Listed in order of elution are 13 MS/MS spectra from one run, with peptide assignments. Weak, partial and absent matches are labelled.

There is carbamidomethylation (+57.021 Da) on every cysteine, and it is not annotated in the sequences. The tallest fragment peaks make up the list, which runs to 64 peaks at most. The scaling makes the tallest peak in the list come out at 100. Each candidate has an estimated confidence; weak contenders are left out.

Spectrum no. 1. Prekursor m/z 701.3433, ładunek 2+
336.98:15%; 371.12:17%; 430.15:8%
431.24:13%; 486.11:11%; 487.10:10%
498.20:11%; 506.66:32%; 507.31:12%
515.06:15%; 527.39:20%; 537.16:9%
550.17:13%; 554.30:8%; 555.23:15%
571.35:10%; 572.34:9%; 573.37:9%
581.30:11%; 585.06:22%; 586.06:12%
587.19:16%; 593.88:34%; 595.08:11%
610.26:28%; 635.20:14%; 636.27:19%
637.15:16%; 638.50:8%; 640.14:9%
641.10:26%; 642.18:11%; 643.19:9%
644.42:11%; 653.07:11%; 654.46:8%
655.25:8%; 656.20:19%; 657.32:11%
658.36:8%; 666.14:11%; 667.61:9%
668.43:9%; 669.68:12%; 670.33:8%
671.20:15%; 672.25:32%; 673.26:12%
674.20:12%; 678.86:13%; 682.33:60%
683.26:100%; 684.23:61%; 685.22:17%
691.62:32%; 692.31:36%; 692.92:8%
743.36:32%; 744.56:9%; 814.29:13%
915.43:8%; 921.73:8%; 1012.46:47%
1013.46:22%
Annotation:
371.12	b4-H2O
486.11	b5
498.20	y4
506.66	y10++
587.19	b6
593.88	y12++
644.42	y13++
672.25	y6
673.26	y6 13C
691.62	precursor-H2O++
743.36	y7
744.56	y7 13C
814.29	y8
915.43	y9
1012.46	y10
1013.46	y10 13C
Sequences that fit: {"LTSSPTAASSGEHR isolated at M+1": 0.99}
Monoisotopic mass: 1399.6692 Da; Taxon: Thermaerobacillus caldiproteolyticus; Observed mass: 1400.672 Da (M+1 peak); Stretches of unproven order: G11-R14

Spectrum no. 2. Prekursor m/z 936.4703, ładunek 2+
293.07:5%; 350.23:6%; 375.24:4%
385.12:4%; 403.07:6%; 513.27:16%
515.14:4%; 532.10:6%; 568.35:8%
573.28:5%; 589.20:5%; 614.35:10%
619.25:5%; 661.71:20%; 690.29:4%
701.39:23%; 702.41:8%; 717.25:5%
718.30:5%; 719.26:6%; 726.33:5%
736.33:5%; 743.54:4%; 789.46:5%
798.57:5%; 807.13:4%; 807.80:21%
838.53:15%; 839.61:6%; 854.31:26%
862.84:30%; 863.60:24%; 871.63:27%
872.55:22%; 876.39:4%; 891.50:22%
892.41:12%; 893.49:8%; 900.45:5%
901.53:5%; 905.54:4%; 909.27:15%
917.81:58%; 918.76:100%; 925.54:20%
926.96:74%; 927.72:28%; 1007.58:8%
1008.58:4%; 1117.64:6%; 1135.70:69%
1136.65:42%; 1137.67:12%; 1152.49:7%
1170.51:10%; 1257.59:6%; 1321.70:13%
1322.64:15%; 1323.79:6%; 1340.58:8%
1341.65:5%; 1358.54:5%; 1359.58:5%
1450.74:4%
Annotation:
403.07	b3-H2O
513.27	y4
532.10	b4-H2O
568.35	y10++
589.20	b5-H2O
614.35	y5
661.71	y12++
701.39	y6
702.41	y6 13C
718.30	b6-H2O
719.26	b6-NH3
736.33	b6
807.80	y14++
838.53	y7
839.61	y7 13C
862.84	b15++
871.63	y15++
925.54	y8
926.96	precursor-H2O++
1117.64	y10-H2O
1135.70	y10
1136.65	y10 13C
1152.49	b10-H2O
1170.51	b10
1257.59	b11
1321.70	y12
1340.58	b12-H2O
1358.54	b12
1359.58	b12 13C
1450.74	y13
Sequences that fit: {"EQYEGEPLSHSTPIRK isolated at M+1": 0.99}
Monoisotopic mass: 1869.9221 Da; Taxon: Thermaerobacillus caldiproteolyticus; Observed mass: 1870.926 Da (M+1 peak); Stretches of unproven order: G5-E6, P7-L8, P13-R15

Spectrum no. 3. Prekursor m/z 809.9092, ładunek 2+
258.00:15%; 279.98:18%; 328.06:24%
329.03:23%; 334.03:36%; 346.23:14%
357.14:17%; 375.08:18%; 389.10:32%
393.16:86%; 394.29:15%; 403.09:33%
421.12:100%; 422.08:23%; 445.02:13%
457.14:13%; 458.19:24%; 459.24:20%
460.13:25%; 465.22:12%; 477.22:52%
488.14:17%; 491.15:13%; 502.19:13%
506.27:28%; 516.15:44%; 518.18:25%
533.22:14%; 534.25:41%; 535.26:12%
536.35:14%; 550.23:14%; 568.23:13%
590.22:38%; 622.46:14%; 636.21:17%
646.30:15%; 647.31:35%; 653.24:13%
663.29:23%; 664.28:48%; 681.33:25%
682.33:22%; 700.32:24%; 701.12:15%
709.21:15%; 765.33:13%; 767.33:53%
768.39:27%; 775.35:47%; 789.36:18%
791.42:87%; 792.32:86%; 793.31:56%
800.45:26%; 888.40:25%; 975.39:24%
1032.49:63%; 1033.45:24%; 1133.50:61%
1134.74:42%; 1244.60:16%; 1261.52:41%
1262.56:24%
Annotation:
258.00	b3
357.14	b4
488.14	y9++
518.18	y5
568.23	b6-H2O
647.31	y6
775.35	y7
800.45	precursor-H2O++
888.40	y8
975.39	y9
1032.49	y10
1033.45	y10 13C
1133.50	y11
1244.60	y12-NH3
1261.52	y12
1262.56	y12 13C
Sequences that fit: {"TVGVQTGSIQEGEANK isolated at M+1": 0.99}
Monoisotopic mass: 1616.8006 Da; Taxon: Thermaerobacillus caldiproteolyticus; Observed mass: 1617.804 Da (M+1 peak); Stretches of unproven order: T1-G3, G12-K16

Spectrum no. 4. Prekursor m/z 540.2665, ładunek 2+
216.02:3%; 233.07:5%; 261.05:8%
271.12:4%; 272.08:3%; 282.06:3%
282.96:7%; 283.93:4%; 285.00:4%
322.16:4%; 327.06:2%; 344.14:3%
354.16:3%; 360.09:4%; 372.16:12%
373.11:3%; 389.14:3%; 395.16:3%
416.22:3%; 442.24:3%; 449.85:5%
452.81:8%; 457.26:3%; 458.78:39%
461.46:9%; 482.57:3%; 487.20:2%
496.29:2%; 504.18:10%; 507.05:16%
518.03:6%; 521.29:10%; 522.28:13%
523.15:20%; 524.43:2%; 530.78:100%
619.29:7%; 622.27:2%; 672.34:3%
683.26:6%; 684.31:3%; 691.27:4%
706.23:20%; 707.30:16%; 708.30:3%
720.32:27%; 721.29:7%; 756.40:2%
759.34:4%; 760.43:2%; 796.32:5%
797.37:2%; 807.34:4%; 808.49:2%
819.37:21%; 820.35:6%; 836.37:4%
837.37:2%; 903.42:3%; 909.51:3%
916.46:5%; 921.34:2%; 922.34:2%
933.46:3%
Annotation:
233.07	a2
261.05	b2
360.09	b3
372.16	y3-NH3
373.11	y3-NH3 13C
389.14	y3
458.78	y8++
487.20	y4-NH3
504.18	y4
530.78	precursor-H2O++
619.29	y5
691.27	b6
720.32	y6
721.29	y6 13C
819.37	y7
820.35	y7 13C
933.46	b8
Sequences that fit: {"YPVTN(+0.98)DIEK": 0.99}
Monoisotopic mass: 1078.5183 Da; Taxon: Thermaerobacillus caldiproteolyticus; Observed mass: 1078.518 Da; Stretches of unproven order: I7-E8

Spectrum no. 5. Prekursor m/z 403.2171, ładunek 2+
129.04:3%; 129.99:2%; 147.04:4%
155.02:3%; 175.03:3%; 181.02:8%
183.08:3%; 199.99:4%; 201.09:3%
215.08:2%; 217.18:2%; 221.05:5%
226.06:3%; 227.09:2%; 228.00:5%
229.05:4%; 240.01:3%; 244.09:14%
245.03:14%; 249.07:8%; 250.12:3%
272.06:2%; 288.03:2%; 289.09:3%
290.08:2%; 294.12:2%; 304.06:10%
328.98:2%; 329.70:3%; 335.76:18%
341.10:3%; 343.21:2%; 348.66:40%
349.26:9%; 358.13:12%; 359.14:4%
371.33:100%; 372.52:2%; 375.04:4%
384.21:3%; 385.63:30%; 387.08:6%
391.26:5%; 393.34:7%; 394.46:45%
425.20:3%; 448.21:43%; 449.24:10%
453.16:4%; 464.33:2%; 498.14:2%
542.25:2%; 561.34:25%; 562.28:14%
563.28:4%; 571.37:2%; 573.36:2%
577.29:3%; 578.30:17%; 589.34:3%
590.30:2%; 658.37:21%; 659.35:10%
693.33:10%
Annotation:
129.04	y1-H2O
147.04	y1
217.18	a2
244.09	y2
245.03	b2
329.70	y6++
358.13	b3
359.14	b3 13C
391.26	y3
394.46	precursor-H2O++
448.21	y4
449.24	y4 13C
561.34	y5
562.28	b5
563.28	b5 13C
658.37	y6
659.35	b6
Sequences that fit: {"M(+15.99)PLGFPK": 0.99}
Monoisotopic mass: 804.4204 Da; Taxon: Thermaerobacillus caldiproteolyticus; Observed mass: 804.420 Da; Stretches of unproven order: none

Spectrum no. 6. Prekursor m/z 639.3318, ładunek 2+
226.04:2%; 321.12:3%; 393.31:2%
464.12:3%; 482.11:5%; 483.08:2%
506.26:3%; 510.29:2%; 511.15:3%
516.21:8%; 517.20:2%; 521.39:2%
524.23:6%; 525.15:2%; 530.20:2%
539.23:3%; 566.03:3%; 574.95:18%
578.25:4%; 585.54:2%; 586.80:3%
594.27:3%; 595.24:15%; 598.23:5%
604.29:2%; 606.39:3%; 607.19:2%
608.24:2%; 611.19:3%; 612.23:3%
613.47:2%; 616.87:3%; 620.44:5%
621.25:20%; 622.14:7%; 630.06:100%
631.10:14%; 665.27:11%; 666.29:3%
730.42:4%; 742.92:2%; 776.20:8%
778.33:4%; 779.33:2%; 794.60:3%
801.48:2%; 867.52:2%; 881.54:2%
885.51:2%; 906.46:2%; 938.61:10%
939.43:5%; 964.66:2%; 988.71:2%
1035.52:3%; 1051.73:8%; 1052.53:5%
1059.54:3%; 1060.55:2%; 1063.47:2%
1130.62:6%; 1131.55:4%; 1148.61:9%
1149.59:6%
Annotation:
393.31	y3
464.12	y4
482.11	b4-NH3
574.95	y10++
578.25	y5
594.27	b5-H2O
595.24	b5-NH3
612.23	b5
630.06	precursor-H2O++
665.27	y6
666.29	y6 13C
778.33	y7
779.33	y7 13C
906.46	y8
1035.52	y9
1148.61	y10
1149.59	y10 13C
Sequences that fit: {"QLEQLSNAVM(+15.99)K isolated at M+1": 0.98}
Monoisotopic mass: 1275.6493 Da; Taxon: Thermaerobacillus caldiproteolyticus; Observed mass: 1276.649 Da (M+1 peak); Stretches of unproven order: V9-K11

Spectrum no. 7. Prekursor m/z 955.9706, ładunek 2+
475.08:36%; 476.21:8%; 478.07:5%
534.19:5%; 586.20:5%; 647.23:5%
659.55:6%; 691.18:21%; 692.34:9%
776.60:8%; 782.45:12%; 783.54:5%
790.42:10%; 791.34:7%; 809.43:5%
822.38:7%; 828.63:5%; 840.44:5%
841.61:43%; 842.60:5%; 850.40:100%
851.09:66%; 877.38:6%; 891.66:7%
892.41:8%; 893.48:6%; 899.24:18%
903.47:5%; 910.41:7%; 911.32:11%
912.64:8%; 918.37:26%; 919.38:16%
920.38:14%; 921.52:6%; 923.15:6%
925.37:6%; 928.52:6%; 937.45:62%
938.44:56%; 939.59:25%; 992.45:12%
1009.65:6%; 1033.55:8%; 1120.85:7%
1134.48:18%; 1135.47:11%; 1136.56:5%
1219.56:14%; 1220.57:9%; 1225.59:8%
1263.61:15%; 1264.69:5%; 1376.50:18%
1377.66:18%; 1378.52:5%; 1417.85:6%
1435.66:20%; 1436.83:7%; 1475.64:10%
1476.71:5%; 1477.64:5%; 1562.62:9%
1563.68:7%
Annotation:
475.08	y4
476.21	y4 13C
534.19	b5
586.20	y5-H2O
647.23	b6
691.18	y6
692.34	y6 13C
790.42	y7
791.34	y7 13C
841.61	y16-H2O++
850.40	y16++
877.38	b8
918.37	y9
919.38	y9 13C
992.45	b9
1033.55	y10
1134.48	y11
1135.47	y11 13C
1219.56	b12
1220.57	b12 13C
1263.61	y12
1264.69	y12 13C
1376.50	y13
1377.66	y13 13C
1435.66	b14
1436.83	b14 13C
1475.64	y14
1476.71	y14 13C
1562.62	y15
1563.68	y15 13C
Sequences that fit: {"IPHSVLETDGAVSEPCAK isolated at M+1": 0.99}
Monoisotopic mass: 1908.9251 Da; Taxon: Thermaerobacillus caldiproteolyticus; Observed mass: 1909.927 Da (M+1 peak); Stretches of unproven order: I1-P2, G10-A11, S13-E14, P15-K18

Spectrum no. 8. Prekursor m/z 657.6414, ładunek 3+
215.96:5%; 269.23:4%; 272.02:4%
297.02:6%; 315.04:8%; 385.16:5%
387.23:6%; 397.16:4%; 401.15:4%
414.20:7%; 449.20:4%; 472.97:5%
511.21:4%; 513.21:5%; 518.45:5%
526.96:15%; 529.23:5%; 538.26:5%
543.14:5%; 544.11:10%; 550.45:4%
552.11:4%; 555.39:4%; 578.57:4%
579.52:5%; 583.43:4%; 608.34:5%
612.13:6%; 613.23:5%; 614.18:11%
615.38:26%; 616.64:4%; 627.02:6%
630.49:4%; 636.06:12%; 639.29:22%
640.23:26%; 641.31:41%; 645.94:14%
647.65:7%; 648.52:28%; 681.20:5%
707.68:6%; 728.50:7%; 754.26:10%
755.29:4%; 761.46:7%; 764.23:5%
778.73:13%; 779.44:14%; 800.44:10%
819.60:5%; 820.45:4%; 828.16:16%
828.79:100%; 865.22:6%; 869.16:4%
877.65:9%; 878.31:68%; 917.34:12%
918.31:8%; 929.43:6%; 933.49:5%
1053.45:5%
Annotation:
215.96	b2
315.04	b3
397.16	b4-NH3
414.20	b4
538.26	y4
639.29	y5
640.23	b7-NH3
754.26	y6
755.29	y6 13C
778.73	y13++
828.79	y14++
878.31	y15++
917.34	y7
918.31	y7 13C
1053.45	b10
Sequences that fit: {"NTVVTAAHCVYDTYNNK isolated at M+1": 0.99}
Monoisotopic mass: 1968.9000 Da; Taxon: Thermaerobacillus caldiproteolyticus; Observed mass: 1969.902 Da (M+1 peak); Stretches of unproven order: N1-T2, T5-V10, Y14-K17

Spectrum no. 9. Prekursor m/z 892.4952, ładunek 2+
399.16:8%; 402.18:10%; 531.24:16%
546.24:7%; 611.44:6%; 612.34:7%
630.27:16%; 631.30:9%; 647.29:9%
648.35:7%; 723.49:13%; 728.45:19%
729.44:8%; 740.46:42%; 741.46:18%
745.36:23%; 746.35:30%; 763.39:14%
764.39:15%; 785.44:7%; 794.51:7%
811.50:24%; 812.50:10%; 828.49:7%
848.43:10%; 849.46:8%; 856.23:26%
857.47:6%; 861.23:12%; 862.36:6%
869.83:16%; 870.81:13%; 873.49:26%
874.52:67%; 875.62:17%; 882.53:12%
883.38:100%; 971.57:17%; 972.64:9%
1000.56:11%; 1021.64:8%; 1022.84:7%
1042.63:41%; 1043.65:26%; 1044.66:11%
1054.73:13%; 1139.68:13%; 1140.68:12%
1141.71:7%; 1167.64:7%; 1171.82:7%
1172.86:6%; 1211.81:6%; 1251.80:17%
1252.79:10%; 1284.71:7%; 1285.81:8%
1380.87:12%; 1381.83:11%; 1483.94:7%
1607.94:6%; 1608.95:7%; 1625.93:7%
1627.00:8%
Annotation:
399.16	b3
402.18	y3
531.24	y4
611.44	b5
723.49	b6-NH3
740.46	b6
741.46	b6 13C
794.51	b7-NH3
811.50	b7
812.50	b7 13C
874.52	y7
875.62	y7 13C
882.53	precursor-H2O++
883.38	precursor-NH3++
971.57	y8
972.64	y8 13C
1021.64	b9
1042.63	y9
1043.65	y9 13C
1251.80	b11
1252.79	b11 13C
1284.71	y11
1380.87	b12
1381.83	b12 13C
1608.95	y14-NH3
1625.93	y14
1627.00	y14 13C
Sequences that fit: {"REIVLEAPLTEEQVR isolated at M+2": 0.99}
Monoisotopic mass: 1780.9683 Da; Taxon: Thermaerobacillus caldiproteolyticus; Observed mass: 1782.976 Da (M+2 peak); Stretches of unproven order: E2-I3, T10-E11, Q13-R15

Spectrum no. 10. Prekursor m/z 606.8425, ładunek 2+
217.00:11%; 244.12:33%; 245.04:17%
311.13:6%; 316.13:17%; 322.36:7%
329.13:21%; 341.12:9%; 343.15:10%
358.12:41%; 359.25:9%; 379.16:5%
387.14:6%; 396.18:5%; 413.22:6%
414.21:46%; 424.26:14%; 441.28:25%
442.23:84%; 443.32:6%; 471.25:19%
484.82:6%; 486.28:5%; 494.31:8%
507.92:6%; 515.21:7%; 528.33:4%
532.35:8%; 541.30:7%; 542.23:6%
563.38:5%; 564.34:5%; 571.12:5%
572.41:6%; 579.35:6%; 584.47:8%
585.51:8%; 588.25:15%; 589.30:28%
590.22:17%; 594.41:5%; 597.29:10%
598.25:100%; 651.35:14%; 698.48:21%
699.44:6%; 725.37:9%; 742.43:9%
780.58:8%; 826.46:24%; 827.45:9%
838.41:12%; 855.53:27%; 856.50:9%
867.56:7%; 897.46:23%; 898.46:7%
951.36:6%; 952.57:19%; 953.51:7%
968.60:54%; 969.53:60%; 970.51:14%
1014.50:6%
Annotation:
217.00	a2
244.12	y2
316.13	b3
341.12	y3-NH3
358.12	y3
359.25	y3 13C
387.14	b4
414.21	y7++
471.25	y4
484.82	y9++
515.21	b5
541.30	y10++
584.47	y5
698.48	y6
699.44	y6 13C
725.37	b7-NH3
742.43	b7
826.46	y7
827.45	y7 13C
838.41	b8-NH3
855.53	b8
856.50	b8 13C
897.46	y8
898.46	y8 13C
968.60	y9
969.53	b9
970.51	b9 13C
Sequences that fit: {"MLAAQNILNPK": 0.99}
Monoisotopic mass: 1211.6696 Da; Taxon: Thermaerobacillus caldiproteolyticus; Observed mass: 1211.670 Da; Stretches of unproven order: P10-K11

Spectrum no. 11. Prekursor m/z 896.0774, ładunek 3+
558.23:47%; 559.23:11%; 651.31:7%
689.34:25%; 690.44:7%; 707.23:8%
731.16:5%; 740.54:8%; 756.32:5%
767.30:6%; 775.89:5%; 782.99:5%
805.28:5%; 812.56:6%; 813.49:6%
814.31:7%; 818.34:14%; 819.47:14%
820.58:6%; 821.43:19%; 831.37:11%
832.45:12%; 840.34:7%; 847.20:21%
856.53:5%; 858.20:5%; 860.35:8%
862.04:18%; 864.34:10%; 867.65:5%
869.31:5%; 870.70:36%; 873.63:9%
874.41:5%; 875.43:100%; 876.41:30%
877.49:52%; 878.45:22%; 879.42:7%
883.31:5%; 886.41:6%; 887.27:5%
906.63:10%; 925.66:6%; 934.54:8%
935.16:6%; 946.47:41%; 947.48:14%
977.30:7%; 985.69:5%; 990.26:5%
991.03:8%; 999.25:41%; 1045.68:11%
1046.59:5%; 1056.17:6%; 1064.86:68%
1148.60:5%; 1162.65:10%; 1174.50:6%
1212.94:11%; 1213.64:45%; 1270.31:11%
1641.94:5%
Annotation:
558.23	y5
559.23	y5 13C
689.34	y6
690.44	y6 13C
756.32	b12++
818.34	y7
819.47	y14++
831.37	b7-NH3
870.70	b14++
875.43	y8
876.41	y8 13C
934.54	b16++
946.47	y9
947.48	y9 13C
999.25	b17++
1045.68	y10
1046.59	y10 13C
1064.86	b18++
1148.60	b20++
1162.65	y20++
1174.50	y11
1212.94	y21++
1270.31	b22++
Sequences that fit: {"FITNEENSLHYYEVAGEMPANEK isolated at M+1": 0.90, "FITNEEN(+0.98)SLHYYEVAGEMPANEK": 0.05}
Deamidation and a 13C precursor both add about 1 Da.
Monoisotopic mass: 2684.2064 Da; Taxon: Thermaerobacillus caldiproteolyticus; Observed mass: 2685.210 Da (M+1 peak); Stretches of unproven order: F1-I2, N4-L9, H10-Y12, P19-A20, N21-E22

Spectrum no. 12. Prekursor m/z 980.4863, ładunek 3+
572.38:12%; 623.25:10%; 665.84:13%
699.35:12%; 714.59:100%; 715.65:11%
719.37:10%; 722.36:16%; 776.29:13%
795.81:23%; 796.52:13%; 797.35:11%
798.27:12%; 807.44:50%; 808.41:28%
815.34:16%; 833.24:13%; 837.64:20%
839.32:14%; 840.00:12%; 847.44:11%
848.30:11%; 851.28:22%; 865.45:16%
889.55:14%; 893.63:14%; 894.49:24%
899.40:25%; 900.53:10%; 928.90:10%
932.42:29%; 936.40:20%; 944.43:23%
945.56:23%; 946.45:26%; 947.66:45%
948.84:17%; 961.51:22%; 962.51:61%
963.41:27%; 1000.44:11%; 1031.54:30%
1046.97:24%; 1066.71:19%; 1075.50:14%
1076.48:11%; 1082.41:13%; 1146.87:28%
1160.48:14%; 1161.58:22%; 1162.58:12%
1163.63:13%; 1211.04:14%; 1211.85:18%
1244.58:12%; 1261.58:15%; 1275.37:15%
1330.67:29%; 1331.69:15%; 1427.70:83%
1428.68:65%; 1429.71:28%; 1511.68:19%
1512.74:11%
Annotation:
623.25	y5
714.59	y13++
776.29	b6
795.81	y14++ or b14-H2O++
807.44	y7
808.41	y7 13C
839.32	y15++
847.44	b7
932.42	y17++
944.43	y8
946.45	b8
1031.54	y9
1046.97	y19++
1066.71	b19++
1075.50	b9
1076.48	b9 13C
1146.87	y21++
1160.48	y10
1211.04	y22++
1244.58	b11-NH3
1261.58	b11
1275.37	y23++
1330.67	y12
1331.69	y12 13C
1427.70	y13
1428.68	y13 13C
1511.68	b13
1512.74	b13 13C
Sequences that fit: {"FLEKEEAVESVSYPGLESHPSYELAK isolated at M+1": 0.99}
Monoisotopic mass: 2937.4284 Da; Taxon: Thermaerobacillus caldiproteolyticus; Observed mass: 2938.437 Da (M+1 peak); Stretches of unproven order: F1-E3, S10-V11, S12-Y13, G15-L16, P20-S21, Y22-K26

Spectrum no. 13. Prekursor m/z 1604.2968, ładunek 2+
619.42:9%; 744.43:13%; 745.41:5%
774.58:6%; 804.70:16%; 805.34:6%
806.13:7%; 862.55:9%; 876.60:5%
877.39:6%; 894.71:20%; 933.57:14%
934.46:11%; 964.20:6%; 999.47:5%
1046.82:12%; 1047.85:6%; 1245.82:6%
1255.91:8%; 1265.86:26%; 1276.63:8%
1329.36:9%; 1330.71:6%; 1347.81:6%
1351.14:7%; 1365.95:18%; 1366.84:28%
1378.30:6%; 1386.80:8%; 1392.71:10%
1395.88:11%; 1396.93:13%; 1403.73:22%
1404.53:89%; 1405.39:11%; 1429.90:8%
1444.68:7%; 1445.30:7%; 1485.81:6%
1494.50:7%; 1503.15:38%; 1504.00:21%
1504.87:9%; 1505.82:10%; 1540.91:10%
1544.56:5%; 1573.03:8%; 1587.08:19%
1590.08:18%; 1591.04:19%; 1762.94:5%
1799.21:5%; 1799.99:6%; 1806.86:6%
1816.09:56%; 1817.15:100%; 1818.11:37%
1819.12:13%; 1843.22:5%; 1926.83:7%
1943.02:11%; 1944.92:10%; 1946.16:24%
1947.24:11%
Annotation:
619.42	y5
804.70	y7
933.57	y8
1046.82	y9
1047.85	y9 13C
1245.82	b12-NH3
1347.81	y12-H2O
1365.95	y12
1503.15	y13 or y27++
1573.03	y14-NH3
1590.08	y14
1591.04	y14 13C
1799.21	y16-NH3
1816.09	y16
1943.02	b18
1944.92	y17
Sequences that fit: {"SDVVPSNITTFTEPESHTAFIEGQSPFIR isolated at M+1": 0.75, "SDVVPSN(+0.98)ITTFTEPESHTAFIEGQSPFIR": 0.10, "SDVVPSNITTFTEPESHTAFIEGQ(+0.98)SPFIR": 0.05}
Deamidation and a 13C precursor both add about 1 Da.
Taxon: Thermaerobacillus caldiproteolyticus; Observed mass: 3206.579 Da (M+1 peak)

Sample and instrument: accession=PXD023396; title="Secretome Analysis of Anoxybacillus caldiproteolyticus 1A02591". Sample species: Thermaerobacillus caldiproteolyticus. Conditions of this sample: strain: 1A02591; material: culture supernatant (secretome); medium: casein medium (0.3% casein, 0.2% yeast extract, artificial seawater, pH 7.5); time: 12 h growth at 55°C; extract: TCA/acetone precipitated proteins, trypsin digest; genome: JAEILW000000000. Cleavage enzyme: trypsin. Instrument: LTQ Orbitrap Elite; fragmentation: CID. The fragment scans are low resolution (about ±0.5 m/z).